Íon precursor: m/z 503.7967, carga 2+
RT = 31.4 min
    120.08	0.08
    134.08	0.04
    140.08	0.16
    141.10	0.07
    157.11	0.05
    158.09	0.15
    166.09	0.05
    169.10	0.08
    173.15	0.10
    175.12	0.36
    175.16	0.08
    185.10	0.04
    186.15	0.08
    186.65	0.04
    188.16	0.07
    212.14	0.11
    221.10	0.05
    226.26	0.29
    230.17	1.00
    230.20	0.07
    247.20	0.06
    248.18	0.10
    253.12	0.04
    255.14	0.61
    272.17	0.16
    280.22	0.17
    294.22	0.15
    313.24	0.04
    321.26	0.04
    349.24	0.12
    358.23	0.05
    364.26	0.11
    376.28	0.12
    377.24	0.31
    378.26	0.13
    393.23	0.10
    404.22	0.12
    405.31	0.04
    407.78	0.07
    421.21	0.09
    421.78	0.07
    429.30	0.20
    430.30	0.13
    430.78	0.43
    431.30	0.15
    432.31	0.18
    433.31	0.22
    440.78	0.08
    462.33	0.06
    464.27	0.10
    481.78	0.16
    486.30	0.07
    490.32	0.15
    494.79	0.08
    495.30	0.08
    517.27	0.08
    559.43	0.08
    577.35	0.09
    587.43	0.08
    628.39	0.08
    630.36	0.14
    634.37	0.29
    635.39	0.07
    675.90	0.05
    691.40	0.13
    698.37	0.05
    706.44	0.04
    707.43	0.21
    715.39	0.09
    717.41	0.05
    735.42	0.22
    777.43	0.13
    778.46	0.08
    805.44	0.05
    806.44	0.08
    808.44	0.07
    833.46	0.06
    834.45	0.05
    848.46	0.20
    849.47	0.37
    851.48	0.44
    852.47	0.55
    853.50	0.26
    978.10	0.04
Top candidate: (+229.16)-FISGTPR
Assignment confidence: 0.98
Other contenders: none close
Modifications: a TMT 6/10/11-plex tag on the N-terminus | Formula: C43[13C]4H76N11[15N]O12 | Precursor error: -2.2 ppm | Explained intensity: 35% | Cleavages seen: 6 of 6 | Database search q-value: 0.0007 | Species: Homo sapiens | Residues the ladder does not order: none
Fragment ions: y1 at 175.12, y2 at 272.17, y5 at 517.27, y6 at 630.36, b1 at 377.24, b2 at 490.32, b3 at 577.35, b4 at 634.37, b5 at 735.42, y1-H2O at 157.11, y1-NH3 at 158.09, y2-NH3 at 255.14, b5-H2O at 717.41, a1 at 349.24, a2 at 462.33, a5 at 707.43, parent-H2O++ at 494.79, imm. F at 120.08, whole tag at 230.17

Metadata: Sample: Homo sapiens. The sample: strain: SaOS-2; material: osteosarcoma cells; tmt mix: MST4 overexpression and empty vector control, three replicates each. Cleavage enzyme: trypsin. Setup: Orbitrap Fusion, HCD.